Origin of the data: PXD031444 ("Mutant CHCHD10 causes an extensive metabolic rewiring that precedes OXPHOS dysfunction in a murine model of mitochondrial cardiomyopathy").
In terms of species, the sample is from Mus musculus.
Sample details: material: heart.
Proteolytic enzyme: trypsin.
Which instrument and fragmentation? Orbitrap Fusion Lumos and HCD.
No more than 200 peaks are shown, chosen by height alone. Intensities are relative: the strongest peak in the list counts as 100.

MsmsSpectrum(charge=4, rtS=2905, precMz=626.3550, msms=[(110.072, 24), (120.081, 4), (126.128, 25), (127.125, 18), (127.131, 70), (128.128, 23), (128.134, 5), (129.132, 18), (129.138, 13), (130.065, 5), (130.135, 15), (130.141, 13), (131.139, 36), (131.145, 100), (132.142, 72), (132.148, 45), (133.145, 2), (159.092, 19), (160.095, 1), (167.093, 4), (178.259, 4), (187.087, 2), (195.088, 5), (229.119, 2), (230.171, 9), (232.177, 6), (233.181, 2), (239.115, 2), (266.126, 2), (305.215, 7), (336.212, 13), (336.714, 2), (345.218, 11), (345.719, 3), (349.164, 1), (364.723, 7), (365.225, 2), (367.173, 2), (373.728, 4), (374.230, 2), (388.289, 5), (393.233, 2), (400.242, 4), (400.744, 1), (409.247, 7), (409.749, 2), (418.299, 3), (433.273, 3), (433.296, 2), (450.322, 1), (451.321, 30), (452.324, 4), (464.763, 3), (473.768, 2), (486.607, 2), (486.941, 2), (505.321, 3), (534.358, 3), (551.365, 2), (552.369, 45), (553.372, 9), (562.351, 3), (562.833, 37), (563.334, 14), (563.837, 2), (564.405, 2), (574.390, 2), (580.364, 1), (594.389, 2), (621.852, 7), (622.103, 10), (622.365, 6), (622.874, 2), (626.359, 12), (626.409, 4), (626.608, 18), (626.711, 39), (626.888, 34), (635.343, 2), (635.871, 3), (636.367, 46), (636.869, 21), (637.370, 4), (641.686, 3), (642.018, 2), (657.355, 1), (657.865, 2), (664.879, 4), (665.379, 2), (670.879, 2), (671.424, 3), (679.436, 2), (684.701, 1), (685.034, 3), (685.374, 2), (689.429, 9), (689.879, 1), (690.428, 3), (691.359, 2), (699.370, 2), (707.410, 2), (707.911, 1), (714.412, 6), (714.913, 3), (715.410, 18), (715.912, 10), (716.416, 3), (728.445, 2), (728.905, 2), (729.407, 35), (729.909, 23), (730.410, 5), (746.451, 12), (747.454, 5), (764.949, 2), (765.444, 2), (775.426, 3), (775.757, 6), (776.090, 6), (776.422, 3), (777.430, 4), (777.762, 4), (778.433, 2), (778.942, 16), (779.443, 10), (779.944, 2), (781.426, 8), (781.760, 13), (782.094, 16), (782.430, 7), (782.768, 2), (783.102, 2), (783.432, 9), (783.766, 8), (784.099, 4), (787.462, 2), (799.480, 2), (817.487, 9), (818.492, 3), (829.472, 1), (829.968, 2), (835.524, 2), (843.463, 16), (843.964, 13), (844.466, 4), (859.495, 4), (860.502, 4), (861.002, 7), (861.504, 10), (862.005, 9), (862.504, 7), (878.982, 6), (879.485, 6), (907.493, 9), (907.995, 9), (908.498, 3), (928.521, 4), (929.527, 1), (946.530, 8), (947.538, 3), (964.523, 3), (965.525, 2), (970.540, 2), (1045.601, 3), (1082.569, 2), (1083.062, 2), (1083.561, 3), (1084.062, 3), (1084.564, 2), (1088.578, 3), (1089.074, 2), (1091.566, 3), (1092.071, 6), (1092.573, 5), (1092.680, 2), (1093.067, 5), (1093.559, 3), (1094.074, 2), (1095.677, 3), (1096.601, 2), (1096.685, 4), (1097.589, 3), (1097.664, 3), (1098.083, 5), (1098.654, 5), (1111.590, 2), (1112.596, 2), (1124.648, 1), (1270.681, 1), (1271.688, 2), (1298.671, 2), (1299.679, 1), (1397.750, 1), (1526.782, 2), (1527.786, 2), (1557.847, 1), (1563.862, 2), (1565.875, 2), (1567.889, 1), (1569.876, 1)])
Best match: (tmtpro)-QK(tmtpro)GSDFWVEAGHTK(tmtpro) (confident)
PTMs: a TMTpro tag on the N-terminus, a TMTpro tag on K2 and a TMTpro tag on K14; Molecular formula: C95[13C]21H179N23[15N]6O31; Theoretical neutral mass: 2501.3848 Da; Error: +2.4 ppm; Intensity explained: 71%; Protein: Titin (Ttn, A2ASS6); Order not shown by the fragments: G3-S4
Matched peaks: {"451.321": "y1", "552.369": "y2", "689.429": "y3", "345.218": "y3^2", "746.451": "y4", "373.728": "y4^2", "817.487": "y5", "409.247": "y5^2", "946.530": "y6", "473.768": "y6^2", "1045.601": "y7", "689.879": "y9^2", "433.273": "b1", "433.296": "b2^2", "505.321": "b4^2", "562.833": "b5^2", "636.367": "b6^2", "729.407": "b7^2", "778.942": "b8^2", "843.463": "b9^2", "878.982": "b10^2", "907.493": "b11^2", "684.701": "b13^3", "534.358": "y2-18", "671.424": "y3-18", "336.212": "y3-18^2", "728.445": "y4-18", "364.723": "y4-18^2", "799.480": "y5-18", "400.242": "y5-18^2", "928.521": "y6-18", "464.763": "y6-18^2", "621.852": "precursor-18^4", "622.103": "precursor-17^4", "626.359": "precursor^4", "167.093": "int. GH-28", "195.088": "int. GH", "229.119": "int. VE", "239.115": "int. HT", "266.126": "int. AGH", "367.173": "int. AGHT", "110.072": "immonium H", "120.081": "immonium F", "159.092": "immonium W", "305.215": "tag ion", "126.128": "tag reporter", "127.125": "tag reporter", "127.131": "tag reporter", "128.128": "tag reporter", "128.134": "tag reporter", "129.132": "tag reporter", "129.138": "tag reporter", "130.135": "tag reporter", "130.141": "tag reporter", "131.139": "tag reporter", "131.145": "tag reporter", "132.142": "tag reporter", "132.148": "tag reporter", "133.145": "tag reporter", "160.095": "immonium W M+1", "336.714": "y3-18^2 M+1", "345.719": "y3^2 M+1", "365.225": "y4-18^2 M+1", "374.230": "y4^2 M+1", "400.744": "y5-18^2 M+1", "409.749": "y5^2 M+1", "452.324": "y1 M+1", "553.372": "y2 M+1", "563.334": "b5^2 M+1", "563.837": "b5^2 M+2", "626.608": "precursor^4 M+1", "636.869": "b6^2 M+1", "637.370": "b6^2 M+2", "685.034": "b13^3 M+1", "685.374": "b13^3 M+2", "690.428": "y3 M+1", "729.909": "b7^2 M+1", "730.410": "b7^2 M+2", "747.454": "y4 M+1", "779.443": "b8^2 M+1", "779.944": "b8^2 M+2", "818.492": "y5 M+1", "843.964": "b9^2 M+1", "844.466": "b9^2 M+2", "879.485": "b10^2 M+1", "907.995": "b11^2 M+1", "908.498": "b11^2 M+2", "929.527": "y6-18 M+1", "947.538": "y6 M+1"}